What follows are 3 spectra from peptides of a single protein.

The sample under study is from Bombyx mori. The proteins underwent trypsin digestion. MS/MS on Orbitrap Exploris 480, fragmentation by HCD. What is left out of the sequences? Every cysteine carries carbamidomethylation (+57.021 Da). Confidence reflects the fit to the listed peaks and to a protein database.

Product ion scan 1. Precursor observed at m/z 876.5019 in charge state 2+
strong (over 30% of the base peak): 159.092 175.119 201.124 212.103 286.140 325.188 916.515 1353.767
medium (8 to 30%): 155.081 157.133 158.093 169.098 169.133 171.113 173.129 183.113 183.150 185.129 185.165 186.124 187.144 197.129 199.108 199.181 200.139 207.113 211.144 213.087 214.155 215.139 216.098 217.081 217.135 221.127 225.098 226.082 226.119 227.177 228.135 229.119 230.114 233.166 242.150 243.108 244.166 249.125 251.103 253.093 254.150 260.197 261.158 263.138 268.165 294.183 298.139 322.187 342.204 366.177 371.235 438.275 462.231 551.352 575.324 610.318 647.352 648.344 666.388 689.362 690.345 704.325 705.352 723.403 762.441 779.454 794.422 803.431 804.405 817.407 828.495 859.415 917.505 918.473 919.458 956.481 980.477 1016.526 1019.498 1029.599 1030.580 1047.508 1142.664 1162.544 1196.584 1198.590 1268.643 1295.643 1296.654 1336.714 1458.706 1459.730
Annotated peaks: 261.158 y2 +NK, 462.231 y4 +SN, 575.324 y5 +I, 690.345 y6 +D, 803.431 y7 +I, 916.515 y8 +I, 1029.599 y9 +I, 1142.664 y10 +L, 1353.767 y12 +PN, 171.113 b2 +IG, 286.140 b3 +D, 610.318 b6 +LPN, 723.403 b7 +L, 325.188 internal LPN, 342.204 internal IID, 438.275 internal LPNL
Best candidate: IGDLPNLIIIDISNNK
Estimated confidence: 99%

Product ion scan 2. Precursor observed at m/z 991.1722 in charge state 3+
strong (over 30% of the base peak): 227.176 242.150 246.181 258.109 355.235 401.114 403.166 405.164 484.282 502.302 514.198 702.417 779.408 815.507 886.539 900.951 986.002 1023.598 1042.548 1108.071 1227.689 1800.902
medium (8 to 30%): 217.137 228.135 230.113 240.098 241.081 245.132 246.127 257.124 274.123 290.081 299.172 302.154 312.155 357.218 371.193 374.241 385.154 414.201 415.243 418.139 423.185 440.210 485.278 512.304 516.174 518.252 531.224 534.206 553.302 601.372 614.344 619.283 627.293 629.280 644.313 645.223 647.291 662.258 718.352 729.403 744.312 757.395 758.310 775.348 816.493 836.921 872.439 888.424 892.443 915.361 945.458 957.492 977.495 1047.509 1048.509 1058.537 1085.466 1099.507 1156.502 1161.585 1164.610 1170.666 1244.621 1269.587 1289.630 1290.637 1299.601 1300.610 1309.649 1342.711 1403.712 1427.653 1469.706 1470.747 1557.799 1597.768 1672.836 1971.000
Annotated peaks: 246.181 y2 +VK, 374.241 y3 +Q, 502.302 y4 +Q, 601.372 y5 +V, 702.417 y6 +T, 815.507 y7 +L, 886.539 y8 +A, 1023.598 y9 +H, 512.304 y9++, 1170.666 y10 +F, 1227.689 y11 +G, 614.344 y11++, 1342.711 y12 +D, 1557.799 y14 +SQ, 779.408 y14++, 1672.836 y15 +D, 836.921 y15++, 872.439 y16++ +A, 1800.902 y17 +G, 900.951 y17++, 957.492 y18++ +I, 1971.000 y19 +G, 986.002 y19++, 1042.548 y20++ +L, 1108.071 y21++ +M, 1164.610 y22++ +L, 1244.621 y23++ +C, 227.176 b2 +IL, 355.235 b3 +Q, 484.282 b4 +E, 644.313 b5 +C, 757.395 b6 +L, 888.424 b7 +M, 1058.537 b9 +LG, 357.218 y3-NH3, 485.278 y4-NH3, 892.443 y17-NH3++, 977.495 y19-NH3++, 1290.637 b24-H2O++, 729.403 a6, 217.137 internal LM-CO, 228.135 internal VQ, 230.113 internal QE-CO, 240.098 internal QE-H2O, 242.150 internal LQ, 245.132 internal LM, 246.127 internal CL-CO, 257.124 internal QQ, 258.109 internal QE, 274.123 internal CL, 290.081 internal EC, 299.172 internal GIGA, 302.154 internal MLG, 371.193 internal LQE, 385.154 internal ECL-H2O, 403.166 internal ECL, 405.164 internal CLM, 418.139 internal QEC, 518.252 internal CLML, 531.224 internal LQEC, 534.206 internal ECLM
Best candidate: ILQECLMLGIGADSQDGFHALTVQQVK
Estimated confidence: 99%

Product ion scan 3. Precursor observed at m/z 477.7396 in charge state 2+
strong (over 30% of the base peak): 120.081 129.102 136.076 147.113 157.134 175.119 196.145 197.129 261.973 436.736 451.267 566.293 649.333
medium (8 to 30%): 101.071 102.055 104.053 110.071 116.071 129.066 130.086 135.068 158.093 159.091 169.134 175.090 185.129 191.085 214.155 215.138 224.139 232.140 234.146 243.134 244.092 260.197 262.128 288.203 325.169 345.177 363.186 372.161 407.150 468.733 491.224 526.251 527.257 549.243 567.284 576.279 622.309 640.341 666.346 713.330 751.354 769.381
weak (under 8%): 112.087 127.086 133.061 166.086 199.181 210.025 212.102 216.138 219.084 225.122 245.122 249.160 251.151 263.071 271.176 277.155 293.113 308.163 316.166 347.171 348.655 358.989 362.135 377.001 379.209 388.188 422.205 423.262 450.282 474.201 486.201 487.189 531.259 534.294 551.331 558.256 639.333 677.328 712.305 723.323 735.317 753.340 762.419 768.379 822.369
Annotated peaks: 175.119 y1 +R, 288.203 y2 +I, 451.267 y3 +Y, 566.293 y4 +D, 713.330 y5 +M[+15.9949], 158.093 y1-NH3, 271.176 y2-NH3, 649.333 y5-CH4SO, 348.655 y5-NH3++, 762.419 y6-CH4SO, 224.139 b2-H2O, 225.122 b2-NH3, 372.161 b3-NH3, 486.201 b4-H2O, 487.189 b4-NH3, 101.071 a1, 214.155 a2, 468.733 parent-H2O++, 104.053 imm. M, 112.087 imm. R-NH3, 136.076 imm. Y
Best candidate: QIM[+15.9949]DYIR
Estimated confidence: 99%
Another precursor seems to contribute: ALEIYESK (2+), giving 147.113 y1, 185.129 b2, 234.146 y2, 363.186 y3, 526.251 y4, 639.333 y5, 768.379 y6

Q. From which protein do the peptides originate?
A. B3/B4 tRNA-binding domain-containing protein (A0A8R1WIQ6).

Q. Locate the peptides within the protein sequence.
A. IGDLPNLIIIDISNNK (129-144), QIMDYIR (232-238), ILQECLMLGIGADSQDGFHALTVQQVK (466-492).

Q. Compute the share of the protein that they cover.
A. The coverage comes to 50 of 525 residues, or 10%.